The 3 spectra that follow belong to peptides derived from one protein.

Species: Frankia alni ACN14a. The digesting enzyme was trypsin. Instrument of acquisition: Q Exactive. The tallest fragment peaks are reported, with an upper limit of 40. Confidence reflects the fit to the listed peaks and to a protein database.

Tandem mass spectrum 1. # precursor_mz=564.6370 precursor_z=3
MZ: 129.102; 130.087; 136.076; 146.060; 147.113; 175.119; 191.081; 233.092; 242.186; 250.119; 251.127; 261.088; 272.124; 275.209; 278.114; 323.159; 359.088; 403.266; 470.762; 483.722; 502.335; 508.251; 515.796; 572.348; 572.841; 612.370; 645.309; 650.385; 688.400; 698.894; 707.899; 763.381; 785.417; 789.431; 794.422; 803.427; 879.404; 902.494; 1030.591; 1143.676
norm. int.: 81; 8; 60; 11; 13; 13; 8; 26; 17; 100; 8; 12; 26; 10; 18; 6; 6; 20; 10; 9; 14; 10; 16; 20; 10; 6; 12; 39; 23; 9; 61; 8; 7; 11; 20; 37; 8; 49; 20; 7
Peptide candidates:
1) NYDGVLKVDGEVGAKK, probability 0.99
Fragment matches: y1-H2O at 129.102, y1-NH3 at 130.087, Y immonium at 136.076, y1 at 147.113, int. LK at 242.186, a2 at 250.119, b2-NH3 at 261.088, int. DGV at 272.124, y2 at 275.209, b2 at 278.114, y4 at 403.266, y5 at 502.335, y10^2 at 515.796, y13^2 at 650.385, y7 at 688.400, y14-H2O^2 at 698.894, y14^2 at 707.899, y8-H2O at 785.417, y15^2 at 789.431, y8 at 803.427, y9 at 902.494, y10 at 1030.591, y11 at 1143.676

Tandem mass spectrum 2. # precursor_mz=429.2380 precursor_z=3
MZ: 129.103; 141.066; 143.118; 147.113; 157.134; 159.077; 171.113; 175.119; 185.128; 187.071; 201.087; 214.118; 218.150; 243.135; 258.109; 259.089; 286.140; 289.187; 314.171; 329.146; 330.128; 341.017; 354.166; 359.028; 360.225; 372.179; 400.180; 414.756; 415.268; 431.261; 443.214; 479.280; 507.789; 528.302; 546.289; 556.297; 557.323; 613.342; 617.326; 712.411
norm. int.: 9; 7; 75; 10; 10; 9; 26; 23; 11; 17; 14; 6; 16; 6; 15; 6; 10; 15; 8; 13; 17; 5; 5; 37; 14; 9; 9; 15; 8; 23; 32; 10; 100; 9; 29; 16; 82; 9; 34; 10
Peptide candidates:
1) IAEELLADAAAAK, probability 0.99
Fragment matches: y1-H2O at 129.103, y1 at 147.113, a2 at 157.134, b2 at 185.128, int. AAA at 214.118, y2 at 218.150, int. ADA at 258.109, y3 at 289.187, b3 at 314.171, int. ADAA at 329.146, int. AEE at 330.128, int. EEL-H2O at 354.166, y4 at 360.225, int. EEL at 372.179, y5 at 431.261, b4 at 443.214, a5 at 528.302, y6 at 546.289, b5 at 556.297, y7 at 617.326

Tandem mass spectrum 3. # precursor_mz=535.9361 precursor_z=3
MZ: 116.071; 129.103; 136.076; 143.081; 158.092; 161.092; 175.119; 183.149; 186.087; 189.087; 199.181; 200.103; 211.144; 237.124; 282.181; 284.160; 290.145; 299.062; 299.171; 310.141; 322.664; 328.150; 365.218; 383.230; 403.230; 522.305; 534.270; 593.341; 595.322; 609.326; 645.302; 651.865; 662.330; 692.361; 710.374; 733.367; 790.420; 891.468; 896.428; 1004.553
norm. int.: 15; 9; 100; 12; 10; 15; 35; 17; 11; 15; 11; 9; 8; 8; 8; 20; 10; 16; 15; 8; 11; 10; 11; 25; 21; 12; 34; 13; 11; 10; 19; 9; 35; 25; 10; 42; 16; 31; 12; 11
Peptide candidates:
1) PIATPETYAQMLDR, probability 0.99
Fragment matches: Y immonium at 136.076, y1-NH3 at 158.092, y1 at 175.119, a2 at 183.149, int. AQ at 200.103, b2 at 211.144, b3 at 282.181, y2 at 290.145, int. TPE-H2O at 310.141, y5-H2O^2 at 322.664, int. TPE at 328.150, b4-H2O at 365.218, b4 at 383.230, y3 at 403.230, y4 at 534.270, b6 at 609.326, y5-NH3 at 645.302, y5 at 662.330, b7-H2O at 692.361, b7 at 710.374, y6 at 733.367, y7 at 896.428

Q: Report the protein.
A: Fructose-bisphosphate aldolase (fbaA, Q0RBA8).

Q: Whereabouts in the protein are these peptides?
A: PIATPETYAQMLDR (2-15), IAEELLADAAAAK (143-155), NYDGVLKVDGEVGAKK (294-309).

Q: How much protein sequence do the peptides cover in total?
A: 12% (43 of 345 residues).